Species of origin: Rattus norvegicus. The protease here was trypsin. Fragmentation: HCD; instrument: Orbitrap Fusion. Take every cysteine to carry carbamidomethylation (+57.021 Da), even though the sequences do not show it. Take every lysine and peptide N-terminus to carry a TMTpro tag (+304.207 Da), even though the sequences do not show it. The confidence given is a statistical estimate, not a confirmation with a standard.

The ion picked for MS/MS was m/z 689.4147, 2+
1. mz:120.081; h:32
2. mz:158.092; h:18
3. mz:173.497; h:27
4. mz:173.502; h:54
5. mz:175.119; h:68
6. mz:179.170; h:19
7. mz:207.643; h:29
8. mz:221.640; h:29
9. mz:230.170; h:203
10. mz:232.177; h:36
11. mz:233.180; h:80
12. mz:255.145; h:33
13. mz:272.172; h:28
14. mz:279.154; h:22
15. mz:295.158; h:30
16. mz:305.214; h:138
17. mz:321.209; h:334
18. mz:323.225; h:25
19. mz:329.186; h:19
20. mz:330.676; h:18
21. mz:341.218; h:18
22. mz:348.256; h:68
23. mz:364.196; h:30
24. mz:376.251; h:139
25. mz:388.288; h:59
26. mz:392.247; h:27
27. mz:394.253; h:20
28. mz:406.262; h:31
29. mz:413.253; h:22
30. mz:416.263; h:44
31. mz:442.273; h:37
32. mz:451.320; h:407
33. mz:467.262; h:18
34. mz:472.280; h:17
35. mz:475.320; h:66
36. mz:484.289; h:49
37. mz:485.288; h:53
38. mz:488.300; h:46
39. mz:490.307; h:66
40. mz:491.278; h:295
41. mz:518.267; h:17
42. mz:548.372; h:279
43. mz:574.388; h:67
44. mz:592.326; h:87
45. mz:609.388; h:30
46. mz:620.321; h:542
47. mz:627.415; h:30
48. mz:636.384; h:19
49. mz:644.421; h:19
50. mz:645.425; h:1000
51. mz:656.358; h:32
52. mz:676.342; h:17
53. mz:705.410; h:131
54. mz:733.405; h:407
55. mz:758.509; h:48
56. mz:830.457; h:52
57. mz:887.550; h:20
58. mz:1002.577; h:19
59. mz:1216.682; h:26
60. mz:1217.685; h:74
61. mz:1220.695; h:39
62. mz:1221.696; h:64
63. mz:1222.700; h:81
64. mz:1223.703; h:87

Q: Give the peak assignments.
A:
451.32 → y1
548.37 → y2
645.43 → y3
758.51 → y4
887.55 → y5
1002.58 → y6
376.25 → b1
491.28 → b2
620.32 → b3
733.41 → b4
830.46 → b5
627.42 → y3-H2O
348.26 → a1
592.33 → a3
705.41 → a4
305.21 → tag ion

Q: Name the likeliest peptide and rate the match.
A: {"ADELPPK": "99%"}

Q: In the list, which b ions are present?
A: b1, b2, b3, b4 and b5.

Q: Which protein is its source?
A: Protein PRRC2A (Prrc2a, Q6MG48), residues 965 to 971; number of other genes with the same peptide: 1.

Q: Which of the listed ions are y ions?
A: y1, y2, y3, y4, y5 and y6.